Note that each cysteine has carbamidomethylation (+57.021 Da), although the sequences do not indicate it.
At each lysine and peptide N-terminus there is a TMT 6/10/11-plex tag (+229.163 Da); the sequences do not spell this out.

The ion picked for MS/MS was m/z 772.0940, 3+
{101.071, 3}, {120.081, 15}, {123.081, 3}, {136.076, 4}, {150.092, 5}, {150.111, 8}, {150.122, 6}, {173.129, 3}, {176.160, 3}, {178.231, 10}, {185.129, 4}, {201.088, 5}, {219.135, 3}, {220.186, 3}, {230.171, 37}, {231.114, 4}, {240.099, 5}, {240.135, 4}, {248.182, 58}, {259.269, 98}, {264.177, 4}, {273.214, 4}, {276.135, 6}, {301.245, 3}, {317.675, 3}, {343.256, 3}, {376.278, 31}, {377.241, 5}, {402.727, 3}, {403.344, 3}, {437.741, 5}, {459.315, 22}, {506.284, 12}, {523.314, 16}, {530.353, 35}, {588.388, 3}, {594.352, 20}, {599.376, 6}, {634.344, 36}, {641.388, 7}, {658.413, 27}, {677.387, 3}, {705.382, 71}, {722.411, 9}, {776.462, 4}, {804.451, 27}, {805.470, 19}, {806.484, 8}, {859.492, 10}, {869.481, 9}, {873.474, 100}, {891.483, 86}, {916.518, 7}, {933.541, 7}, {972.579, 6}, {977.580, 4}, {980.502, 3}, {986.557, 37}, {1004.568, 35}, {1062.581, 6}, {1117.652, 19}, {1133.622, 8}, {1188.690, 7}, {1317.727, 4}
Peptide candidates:
* FEQAVSIIAEQFQAM[Oxidation]K (very high)
Chemical formula: C99[13C]8H170N22[15N]2O30S
Protein: Probable inactive metalloprotease YmfF (ymfF, O31764)
Location: 328-343
Cleavage: one end was not made by the enzyme
Residues whose order the peaks leave open: none
Explained peaks:
ion	m/z
y1	376.28
y2	523.31
y3	594.35
y4	722.41
y5	869.48
b1	377.24
b2	506.28
b3	634.34
b4	705.38
b5	804.45
b6	891.48
b7	1004.57
b8	1117.65
b9	1188.69
b10	1317.73
y2-CH4SO	459.32
y3-CH4SO	530.35
y4-CH4SO	658.41
y6-CH4SO	933.54
y7-CH4SO	1062.58
y8-CH4SO	1133.62
b6-H2O	873.47
b7-H2O	986.56
a4	677.39
internal IA	185.13
internal AE	201.09
internal QF	276.14
imm Q	101.07
imm F	120.08
intact tag	230.17

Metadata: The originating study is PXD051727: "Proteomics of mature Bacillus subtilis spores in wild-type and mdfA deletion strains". The sample is from Bacillus subtilis PY79. The study asks how metabolic differentiation during sporulation, which depends on the mdfA (yjbA) gene, affects the proteome of mature Bacillus subtilis spores. Wild-type and mdfA deletion spores were labelled with two TMT10plex tags (129C and 130N), combined, and split into eight high-pH reversed-phase fractions. Experimental condition: strain: PY79; material: mature spores; extract: high pH reversed-phase peptide fraction; fraction: 8. The protein sample was treated with trypsin for digestion. Instrument for these spectra: Orbitrap Fusion.